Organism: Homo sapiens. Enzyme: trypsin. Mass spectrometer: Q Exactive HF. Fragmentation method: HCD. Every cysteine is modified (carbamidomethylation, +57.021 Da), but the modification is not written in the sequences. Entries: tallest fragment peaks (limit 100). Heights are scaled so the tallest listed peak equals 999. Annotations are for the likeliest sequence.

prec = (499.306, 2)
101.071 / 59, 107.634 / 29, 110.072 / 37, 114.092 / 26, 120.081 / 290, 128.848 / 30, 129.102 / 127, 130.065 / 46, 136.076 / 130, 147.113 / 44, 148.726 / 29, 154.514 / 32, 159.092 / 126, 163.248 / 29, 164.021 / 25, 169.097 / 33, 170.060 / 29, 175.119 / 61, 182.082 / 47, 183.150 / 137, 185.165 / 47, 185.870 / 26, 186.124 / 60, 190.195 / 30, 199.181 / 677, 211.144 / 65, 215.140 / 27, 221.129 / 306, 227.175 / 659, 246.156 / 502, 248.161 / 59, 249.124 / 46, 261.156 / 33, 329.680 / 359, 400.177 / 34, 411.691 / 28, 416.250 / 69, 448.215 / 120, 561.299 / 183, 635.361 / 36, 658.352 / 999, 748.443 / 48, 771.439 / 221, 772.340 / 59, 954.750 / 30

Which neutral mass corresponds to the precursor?
With 1.00728 as the proton mass, (m/z − 1.00728) × 2 = 996.597 Da.

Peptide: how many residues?
The peptide is 9 residues long.

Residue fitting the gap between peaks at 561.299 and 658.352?
A gap of 97.053 fits proline (P), residue mass 97.053.

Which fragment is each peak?
175.119 is y1, 246.156 is y2, 448.215 is y4, 561.299 is y5, 658.352 is y6, 329.680 is y6 2+, 771.439 is y7, 227.175 is b2, 199.181 is a2, 183.150 is int(LP-CO), 211.144 is int(LP)

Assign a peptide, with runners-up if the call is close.
1. LLLPLSDAR (confident)

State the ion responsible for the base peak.
The peak at m/z 658.352 comes from y6, that is, the last 6 residues (PLSDAR), charge 1+.

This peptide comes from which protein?
Plectin (PLEC, Q15149), residues 4010 to 4018.

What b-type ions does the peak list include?
b2.

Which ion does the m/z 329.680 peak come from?
The signal at m/z 329.680 corresponds to y6 2+, namely the last 6 residues (PLSDAR), charge 2+.